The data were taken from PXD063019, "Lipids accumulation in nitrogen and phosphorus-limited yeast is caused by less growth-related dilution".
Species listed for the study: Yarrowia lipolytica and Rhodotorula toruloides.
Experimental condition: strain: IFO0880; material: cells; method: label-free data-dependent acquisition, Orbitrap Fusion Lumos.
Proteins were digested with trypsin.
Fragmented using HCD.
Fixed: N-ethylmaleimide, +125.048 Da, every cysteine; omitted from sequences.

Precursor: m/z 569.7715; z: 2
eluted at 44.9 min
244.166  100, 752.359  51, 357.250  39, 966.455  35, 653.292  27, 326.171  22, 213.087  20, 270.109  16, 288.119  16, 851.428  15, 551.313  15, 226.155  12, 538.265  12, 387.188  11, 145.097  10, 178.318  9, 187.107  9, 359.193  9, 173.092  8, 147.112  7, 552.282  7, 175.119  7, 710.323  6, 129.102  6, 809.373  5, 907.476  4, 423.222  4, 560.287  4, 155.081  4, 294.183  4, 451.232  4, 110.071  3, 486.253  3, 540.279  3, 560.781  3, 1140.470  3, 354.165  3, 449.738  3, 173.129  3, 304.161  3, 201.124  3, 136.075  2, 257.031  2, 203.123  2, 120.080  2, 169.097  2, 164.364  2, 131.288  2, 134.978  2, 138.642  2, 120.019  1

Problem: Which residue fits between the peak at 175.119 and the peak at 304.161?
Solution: That is a gap of 129.042, so it matches glutamate (E) (residue mass 129.043).

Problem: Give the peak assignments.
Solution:
175.119	y1 +R
304.161	y2 +E
451.232	y3 +F
538.265	y4 +S
653.292	y5 +D
752.359	y6 +V
851.428	y7 +V
966.455	y8 +D
173.092	b2 +AT
288.119	b3 +D
387.188	b4 +V
486.253	b5 +V
155.081	b2-H2O
270.109	b3-H2O
145.097	a2
359.193	a4
120.080	imm(F)

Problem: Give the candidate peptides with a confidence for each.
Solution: ATDVVDSFER
Certainty: 0.99

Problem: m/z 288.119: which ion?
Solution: What appears at m/z 288.119 is b3, namely the first 3 residues (ATD), charge 1+.

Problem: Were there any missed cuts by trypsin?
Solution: The peptide contains none.

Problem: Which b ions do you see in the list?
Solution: b2, b3, b4 and b5.

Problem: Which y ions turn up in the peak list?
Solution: y1, y2, y3, y4, y5, y6, y7 and y8.